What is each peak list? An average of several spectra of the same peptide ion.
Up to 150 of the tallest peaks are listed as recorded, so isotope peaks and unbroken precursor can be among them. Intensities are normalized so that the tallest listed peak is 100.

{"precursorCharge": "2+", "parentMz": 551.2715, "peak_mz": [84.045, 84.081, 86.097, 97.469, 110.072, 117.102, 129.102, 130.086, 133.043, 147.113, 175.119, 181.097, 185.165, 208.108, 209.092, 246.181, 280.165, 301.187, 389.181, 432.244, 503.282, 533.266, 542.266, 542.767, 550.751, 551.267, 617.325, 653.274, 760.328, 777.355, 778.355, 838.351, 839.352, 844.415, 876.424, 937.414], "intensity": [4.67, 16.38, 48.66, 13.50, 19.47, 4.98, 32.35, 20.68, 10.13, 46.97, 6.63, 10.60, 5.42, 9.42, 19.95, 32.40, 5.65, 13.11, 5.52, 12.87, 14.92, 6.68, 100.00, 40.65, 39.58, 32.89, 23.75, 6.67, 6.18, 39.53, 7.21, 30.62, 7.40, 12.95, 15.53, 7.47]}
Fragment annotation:
147.11: y1 +K
246.18: y2 +V
432.24: y4 +GE
503.28: y5 +A
617.33: y6 +N
777.36: y7 +C[Carbamidomethyl]
389.18: y7^2
876.42: y8 +V
129.10: y1-H2O
130.09: y1-NH3
760.33: y7-NH3
208.11: b2-H2O
209.09: b2-NH3
653.27: b6-NH3
838.35: b8-H2O
937.41: b9-H2O
542.27: precursor-H2O^2
551.27: precursor^2
84.05: immonium E-H2O
84.08: immonium K-NH3
133.04: immonium C(cam)
542.77: precursor-H2O^2 M+1
778.36: y7 M+1
839.35: b8-H2O M+1
Likeliest peptide: QPVC[Carbamidomethyl]NAGEVK, firm
PTMs: carbamidomethylation on C4; Elemental formula: C45H76N14O16S; Monoisotopic mass: 1100.5284 Da; Bonds covered: 7 of 9; From protein: Regulatory protein AtoC (atoC, Q06065); Residues: 392-401; Species: Escherichia coli; Residues the ladder does not order: Q1-P2, G7-E8

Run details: Sample origin: Escherichia coli. The method of fragmentation was HCD.